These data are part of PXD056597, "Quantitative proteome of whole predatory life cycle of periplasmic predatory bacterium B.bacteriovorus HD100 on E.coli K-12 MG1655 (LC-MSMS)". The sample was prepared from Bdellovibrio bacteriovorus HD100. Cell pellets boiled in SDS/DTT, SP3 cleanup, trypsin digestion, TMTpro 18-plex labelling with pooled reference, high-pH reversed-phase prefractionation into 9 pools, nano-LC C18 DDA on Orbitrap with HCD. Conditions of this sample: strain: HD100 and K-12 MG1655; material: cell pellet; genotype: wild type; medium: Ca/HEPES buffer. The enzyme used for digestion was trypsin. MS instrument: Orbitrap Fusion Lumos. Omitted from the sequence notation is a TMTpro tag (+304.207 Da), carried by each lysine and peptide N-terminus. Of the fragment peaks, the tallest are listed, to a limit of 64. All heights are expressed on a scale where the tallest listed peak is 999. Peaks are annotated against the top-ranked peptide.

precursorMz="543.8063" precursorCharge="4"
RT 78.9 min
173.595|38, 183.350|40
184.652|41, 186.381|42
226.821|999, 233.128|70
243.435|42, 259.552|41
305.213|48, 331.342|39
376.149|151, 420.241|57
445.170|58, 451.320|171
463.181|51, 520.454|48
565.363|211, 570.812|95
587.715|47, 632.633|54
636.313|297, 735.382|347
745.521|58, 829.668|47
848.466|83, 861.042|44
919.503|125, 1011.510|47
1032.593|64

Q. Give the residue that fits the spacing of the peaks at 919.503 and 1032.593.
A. The observed gap, 113.090, agrees with the residue mass of leucine or isoleucine (L/I), 113.084.

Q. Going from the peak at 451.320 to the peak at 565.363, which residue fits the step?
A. The match is asparagine (N): gap 114.043, residue mass 114.043.

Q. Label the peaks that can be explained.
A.
- 735.382: b4
- 636.313: b3
- 565.363: y2
- 451.320: y1
- 376.149: PYD internal
- 919.503: b6
- 570.812: y7^2
- 848.466: b5
- 1032.593: b7
- 420.241: b1
- 463.181: PYDS internal
- 305.213: cleaved tag

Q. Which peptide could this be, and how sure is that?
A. DSEVIALPYDSLNK
Match probability: 99%

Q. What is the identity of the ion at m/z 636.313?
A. For m/z 636.313, the assignment is b3: the first 3 residues (DSE), charge 1+.

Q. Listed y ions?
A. y1, y2 and y7.